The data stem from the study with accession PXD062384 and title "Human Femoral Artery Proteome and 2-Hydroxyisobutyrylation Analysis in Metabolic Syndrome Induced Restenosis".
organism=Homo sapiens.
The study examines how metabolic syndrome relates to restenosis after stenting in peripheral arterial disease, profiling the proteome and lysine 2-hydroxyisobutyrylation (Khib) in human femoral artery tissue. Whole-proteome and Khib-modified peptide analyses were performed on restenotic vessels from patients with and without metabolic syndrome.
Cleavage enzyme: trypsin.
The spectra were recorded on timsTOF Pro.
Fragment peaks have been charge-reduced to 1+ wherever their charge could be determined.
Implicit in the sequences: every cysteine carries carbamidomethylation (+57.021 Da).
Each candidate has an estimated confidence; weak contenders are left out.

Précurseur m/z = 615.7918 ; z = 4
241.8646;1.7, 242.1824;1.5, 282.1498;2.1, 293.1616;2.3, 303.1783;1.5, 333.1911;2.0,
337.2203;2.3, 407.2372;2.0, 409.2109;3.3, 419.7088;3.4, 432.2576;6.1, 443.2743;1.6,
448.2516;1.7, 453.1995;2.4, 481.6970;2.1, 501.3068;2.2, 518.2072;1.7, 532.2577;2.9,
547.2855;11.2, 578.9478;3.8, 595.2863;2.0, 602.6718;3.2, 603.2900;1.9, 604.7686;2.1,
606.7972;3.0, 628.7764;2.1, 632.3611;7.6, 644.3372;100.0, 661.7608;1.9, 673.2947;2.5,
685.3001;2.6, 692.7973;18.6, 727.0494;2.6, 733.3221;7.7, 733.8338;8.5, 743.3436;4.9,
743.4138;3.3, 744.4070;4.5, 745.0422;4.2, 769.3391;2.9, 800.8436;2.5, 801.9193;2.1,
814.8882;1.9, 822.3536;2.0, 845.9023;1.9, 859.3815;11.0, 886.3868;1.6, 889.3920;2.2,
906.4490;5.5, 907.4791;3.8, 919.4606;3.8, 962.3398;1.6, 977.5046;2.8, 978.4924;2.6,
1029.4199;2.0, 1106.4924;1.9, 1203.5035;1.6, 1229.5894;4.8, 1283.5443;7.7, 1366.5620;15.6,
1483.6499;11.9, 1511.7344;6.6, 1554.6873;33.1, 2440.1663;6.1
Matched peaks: y(3) at 333.1911, y(4) at 432.2576, y(5) at 547.2855, y(6) at 644.3372, y(7) at 743.4138, y(9) at 977.5046, b(5) at 595.2863, b(8)²⁺ at 481.6970, b(11) at 1283.5443, b(12)²⁺ at 692.7973, b(13) at 1483.6499, b(14) at 1554.6873, b(15)²⁺ at 859.3815, b(12)-H2O at 1366.5620, b(13)-H2O²⁺ at 733.3221, b(14)-NH3²⁺ at 769.3391, b(20)-NH3²⁺ at 1106.4924
Candidate sequences:
* THIQDN[Deamidated]HDGTYTVAYVPDVTGR | 90%
Modified residues: deamidation on N6 | Monoisotopic mass: 2459.1353 Da | Error: +1.1 ppm | Matched intensity: 63% | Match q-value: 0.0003 | Organism: Homo sapiens | Stretches of unproven order: T1-D5, N6-D8, G9-Y11, T20-R22